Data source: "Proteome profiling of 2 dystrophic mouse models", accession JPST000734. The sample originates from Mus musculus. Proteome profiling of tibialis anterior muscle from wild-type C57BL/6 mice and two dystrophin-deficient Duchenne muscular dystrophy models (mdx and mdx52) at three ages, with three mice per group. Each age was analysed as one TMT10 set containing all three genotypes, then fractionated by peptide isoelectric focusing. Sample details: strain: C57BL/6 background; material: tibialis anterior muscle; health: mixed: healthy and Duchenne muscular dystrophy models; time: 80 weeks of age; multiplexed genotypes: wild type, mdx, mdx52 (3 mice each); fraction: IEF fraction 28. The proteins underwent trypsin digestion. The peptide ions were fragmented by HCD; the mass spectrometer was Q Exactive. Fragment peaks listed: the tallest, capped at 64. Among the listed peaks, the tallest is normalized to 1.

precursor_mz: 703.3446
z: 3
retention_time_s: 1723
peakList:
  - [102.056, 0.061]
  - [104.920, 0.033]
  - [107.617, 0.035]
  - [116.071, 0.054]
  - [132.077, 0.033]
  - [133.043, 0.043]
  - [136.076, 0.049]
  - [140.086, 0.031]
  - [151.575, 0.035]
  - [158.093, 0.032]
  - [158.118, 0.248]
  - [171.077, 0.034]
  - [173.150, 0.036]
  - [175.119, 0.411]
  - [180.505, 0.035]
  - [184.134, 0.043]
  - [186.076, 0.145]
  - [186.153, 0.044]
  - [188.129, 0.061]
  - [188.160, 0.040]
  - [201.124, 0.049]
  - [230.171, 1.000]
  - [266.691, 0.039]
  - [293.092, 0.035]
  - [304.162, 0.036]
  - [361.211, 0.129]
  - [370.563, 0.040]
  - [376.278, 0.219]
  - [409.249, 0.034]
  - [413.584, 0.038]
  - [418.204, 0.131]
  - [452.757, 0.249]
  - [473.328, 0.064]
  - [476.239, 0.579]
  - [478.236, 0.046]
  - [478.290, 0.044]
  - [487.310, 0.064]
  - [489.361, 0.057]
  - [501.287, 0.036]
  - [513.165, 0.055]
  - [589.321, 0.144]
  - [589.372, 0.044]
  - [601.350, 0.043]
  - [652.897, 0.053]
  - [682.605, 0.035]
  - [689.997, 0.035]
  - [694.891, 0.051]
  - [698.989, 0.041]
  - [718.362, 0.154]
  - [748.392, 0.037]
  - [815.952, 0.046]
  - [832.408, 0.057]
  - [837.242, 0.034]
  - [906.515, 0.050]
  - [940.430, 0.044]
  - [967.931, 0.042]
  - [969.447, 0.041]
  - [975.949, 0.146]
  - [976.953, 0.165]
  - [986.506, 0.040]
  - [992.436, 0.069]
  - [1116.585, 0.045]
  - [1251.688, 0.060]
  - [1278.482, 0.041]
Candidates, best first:
1) [TMT6plex]-MDLENC[Carbamidomethyl]PDK[TMT6plex]ENER (confidence 99%)
Modifications: a TMT 6/10/11-plex tag on the N-terminus, carbamidomethylation on C6 and a TMT 6/10/11-plex tag on K9
Theoretical neutral mass: 2107.0080 Da
Error: +1.9 ppm
Protein match: LIM and calponin homology domains-containing protein 1 (Limch1, Q3UH68)
Protein positions: 858-870
Organism: Mus musculus
Measured neutral mass: 2107.012 Da
Order not shown by the fragments: P7-D8, K9-E10
Peak labels:
175.12,y1
304.16,y2
418.20,y3
452.76,y5²⁺
1116.59,y7
361.21,b1
476.24,b2
589.32,b3
718.36,b4
832.41,b5
992.44,b6
158.09,y1-NH3
601.35,internal-K[TMT6plex]EN
102.06,immonium E
133.04,immonium C(cam)
230.17,cleaved tag